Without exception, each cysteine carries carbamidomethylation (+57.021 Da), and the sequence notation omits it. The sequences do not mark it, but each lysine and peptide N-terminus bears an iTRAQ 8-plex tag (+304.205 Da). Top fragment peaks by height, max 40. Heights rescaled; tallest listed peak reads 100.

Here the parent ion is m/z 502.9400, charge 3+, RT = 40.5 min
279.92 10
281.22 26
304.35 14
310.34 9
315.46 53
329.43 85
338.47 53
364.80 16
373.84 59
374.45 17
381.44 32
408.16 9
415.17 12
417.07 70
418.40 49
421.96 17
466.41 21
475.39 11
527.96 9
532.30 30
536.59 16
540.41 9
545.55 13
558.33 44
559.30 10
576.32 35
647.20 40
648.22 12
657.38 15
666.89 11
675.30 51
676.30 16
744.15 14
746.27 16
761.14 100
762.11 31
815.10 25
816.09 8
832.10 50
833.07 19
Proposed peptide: IGTVANDDLER
Probability correct: 0.99
Mods: only the fixed ones
Chemical formula: C56[13C]7H107N18[15N]O23
Monoisotopic mass: 1505.7992 Da
Error: -0.7 ppm
Share of listed intensity explained: 57%
Cleavages seen: 8 of 10
Measured neutral mass: 1505.798 Da
Residues the ladder does not order: I1-G2, L9-E10
Ions assigned: 761.14 (y6), 417.07 (y3), 373.84 (b5^2), 675.30 (b4), 832.10 (y7), 647.20 (y5), 576.32 (b3), 381.44 (y6^2), 762.11 (y6 M+1), 532.30 (y4), 466.41 (y8^2), 833.07 (y7 M+1), 364.80 (b5-H2O^2), 746.27 (b5), 676.30 (b4 M+1), 657.38 (b4-H2O), 545.55 (y10^2 or b8^2), 648.22 (y5 M+1), 666.89 (b10^2), 475.39 (b2)

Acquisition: The biological material was derived from Rattus rattus. Sample conditions: material: INS-1E insulinoma cells; strain: INS-1E. The sample was digested using trypsin. Spectra were acquired by CID fragmentation; the instrument was LTQ Orbitrap Velos. Fragment tolerance: 0.5 m/z.